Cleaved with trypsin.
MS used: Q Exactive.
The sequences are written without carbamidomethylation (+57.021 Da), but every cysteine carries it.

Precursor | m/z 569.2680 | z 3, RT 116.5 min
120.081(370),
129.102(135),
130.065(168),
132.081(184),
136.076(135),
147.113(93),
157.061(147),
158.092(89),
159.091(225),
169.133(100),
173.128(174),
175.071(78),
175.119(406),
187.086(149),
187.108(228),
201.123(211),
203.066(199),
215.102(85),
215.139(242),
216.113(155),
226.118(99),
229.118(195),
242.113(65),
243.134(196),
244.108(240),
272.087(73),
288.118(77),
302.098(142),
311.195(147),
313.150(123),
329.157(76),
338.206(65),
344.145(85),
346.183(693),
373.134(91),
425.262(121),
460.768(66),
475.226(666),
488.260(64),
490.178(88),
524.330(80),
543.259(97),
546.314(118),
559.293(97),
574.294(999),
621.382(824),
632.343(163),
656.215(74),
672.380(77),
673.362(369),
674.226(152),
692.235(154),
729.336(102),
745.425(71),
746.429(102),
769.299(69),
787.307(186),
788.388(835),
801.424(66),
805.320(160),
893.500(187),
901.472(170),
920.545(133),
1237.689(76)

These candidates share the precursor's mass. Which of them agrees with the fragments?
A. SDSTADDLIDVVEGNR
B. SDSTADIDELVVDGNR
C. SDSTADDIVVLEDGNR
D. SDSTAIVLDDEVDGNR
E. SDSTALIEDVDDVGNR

A, SDSTADDLIDVVEGNR.

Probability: 0.99
What each peak is: y1-NH3 158.092; a2 175.071; y1 175.119; int DV-CO 187.108; int DL-CO 201.123; b2 203.066; int DV 215.102; int DL 229.118; b3-H2O 272.087; int TAD 288.118; int ADD 302.098; y3-NH3 329.157; int DDL 344.145; y3 346.183; b4-H2O 373.134; y4 475.226; y5 574.294; y6 673.362; b7-H2O 674.226; b7 692.235; b8-H2O 787.307; y7 788.388; b8 805.320; y8 901.472
Probably co-isolated: LEPQSMVWLPVLHR (3+, m/z 568.98): b2 243.134; y3 425.262; y4 524.330; y5 621.382; y7 920.545; y10 1237.689